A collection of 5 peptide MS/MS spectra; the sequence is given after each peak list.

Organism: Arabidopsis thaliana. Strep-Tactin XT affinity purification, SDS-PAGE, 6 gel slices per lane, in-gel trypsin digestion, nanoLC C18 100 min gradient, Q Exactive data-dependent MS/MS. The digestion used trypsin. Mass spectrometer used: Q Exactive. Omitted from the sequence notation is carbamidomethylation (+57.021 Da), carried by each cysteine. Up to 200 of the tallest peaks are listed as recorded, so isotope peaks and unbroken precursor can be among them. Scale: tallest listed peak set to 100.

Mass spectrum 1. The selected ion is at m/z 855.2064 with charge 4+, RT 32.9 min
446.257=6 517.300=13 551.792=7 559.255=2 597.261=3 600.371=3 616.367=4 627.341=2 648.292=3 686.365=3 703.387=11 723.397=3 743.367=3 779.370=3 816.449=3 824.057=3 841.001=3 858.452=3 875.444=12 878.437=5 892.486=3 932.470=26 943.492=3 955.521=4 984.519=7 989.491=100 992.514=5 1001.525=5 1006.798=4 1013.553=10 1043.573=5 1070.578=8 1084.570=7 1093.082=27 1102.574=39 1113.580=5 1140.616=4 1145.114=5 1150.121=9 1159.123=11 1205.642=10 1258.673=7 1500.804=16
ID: FAAGTEAIANKLAELSEKGVTTIIGGGDSVAAVEK
Confidence: 0.90
Modified residues: none; Cleavages seen: 11 of 34; From protein: Phosphoglycerate kinase 1, chloroplastic (PGK1, Q9LD57); Order taken from the database: F1-A3, G4-A7, I8-A13, E14-L15, S16-I23, G27-S29, A32-K35
Assignments:
446.26 y4
517.30 y5
616.37 y6
875.44 y9
932.47 y10
989.49 y11
1102.57 y12
551.79 y12 2+
1043.57 y32 3+
648.29 b7
1258.67 b13
1500.80 b15
686.37 y7-NH3
1084.57 y12-H2O
559.26 b6-H2O
743.37 b8-H2O
992.51 b20-NH3 2+
1093.08 b22-H2O 2+
1150.12 b23-NH3 2+

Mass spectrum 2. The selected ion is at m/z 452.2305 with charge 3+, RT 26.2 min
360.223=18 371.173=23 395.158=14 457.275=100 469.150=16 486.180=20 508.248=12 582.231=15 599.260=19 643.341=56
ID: NNPCLIGEPGVGK
Confidence: 0.90
Modified residues: only the fixed ones; Cleavages seen: 5 of 12; Order taken from the database: N1-C4, G7-E8, G10-K13
Assignments:
360.22 y4
457.28 y5
643.34 y7
486.18 b4
599.26 b5
469.15 b4-NH3
582.23 b5-NH3
371.17 int PCL

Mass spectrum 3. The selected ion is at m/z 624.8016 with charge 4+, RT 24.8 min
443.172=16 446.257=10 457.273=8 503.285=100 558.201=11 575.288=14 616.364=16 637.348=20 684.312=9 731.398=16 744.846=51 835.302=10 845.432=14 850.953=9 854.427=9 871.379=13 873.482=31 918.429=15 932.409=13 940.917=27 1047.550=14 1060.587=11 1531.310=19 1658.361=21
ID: VKAM(+15.99)EVDEKPTEDYNDIGGLEK
Confidence: 0.90
Modified residues: oxidation on M4; Cleavages seen: 8 of 21; Order taken from the database: V1-E5, V6-E8, K9-D13, G19-K22
Assignments:
446.26 y4
503.29 y5
616.36 y6
731.40 y7
845.43 y8
575.29 b5
918.43 b8
744.85 b13 2+
940.92 b16 2+
684.31 b18 3+
854.43 b8-CH4SO
932.41 b16-NH3 2+

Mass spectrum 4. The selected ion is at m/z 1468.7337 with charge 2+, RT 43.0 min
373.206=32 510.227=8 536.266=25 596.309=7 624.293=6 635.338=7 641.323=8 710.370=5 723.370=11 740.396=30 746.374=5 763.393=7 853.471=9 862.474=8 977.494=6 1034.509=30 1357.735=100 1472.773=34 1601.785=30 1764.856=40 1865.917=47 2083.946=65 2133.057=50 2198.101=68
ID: VIENANVIM(+15.99)ATYEDPLLGDVQVYPEK
Confidence: 0.99
Modified residues: oxidation on M9; Cleavages seen: 15 of 25; From protein: Elongation factor 2 (LOS1, Q9ASR1); Order taken from the database: V1-N6, M9-A10, P15-L17, P24-K26
Assignments:
373.21 y3
536.27 y4
635.34 y5
763.39 y6
862.47 y7
977.49 y8
1034.51 y9
1357.74 y12
1472.77 y13
1601.79 y14
1764.86 y15
1865.92 y16
2083.95 y18
641.32 b6
740.40 b7
853.47 b8
746.37 y6-NH3
2133.06 y19-CH4SO
624.29 b6-NH3
723.37 b7-NH3

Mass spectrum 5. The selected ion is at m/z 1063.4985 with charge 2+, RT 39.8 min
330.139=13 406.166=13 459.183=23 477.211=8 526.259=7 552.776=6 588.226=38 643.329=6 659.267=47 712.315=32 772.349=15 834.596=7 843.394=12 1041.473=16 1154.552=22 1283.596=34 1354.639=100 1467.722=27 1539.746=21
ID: (-17.03)-QAFEEAIAELDTLGEESYK
Confidence: 0.99
Modified residues: cyclisation to pyroglutamate on the N-terminus; Cleavages seen: 9 of 18; Order taken from the database: Q1-F3, D11-L13, G14-K19
Assignments:
712.32 y6
1041.47 y9
1154.55 y10
1283.60 y11
1354.64 y12
1467.72 y13
330.14 b3
459.18 b4
588.23 b5
659.27 b6
772.35 b7
843.39 b8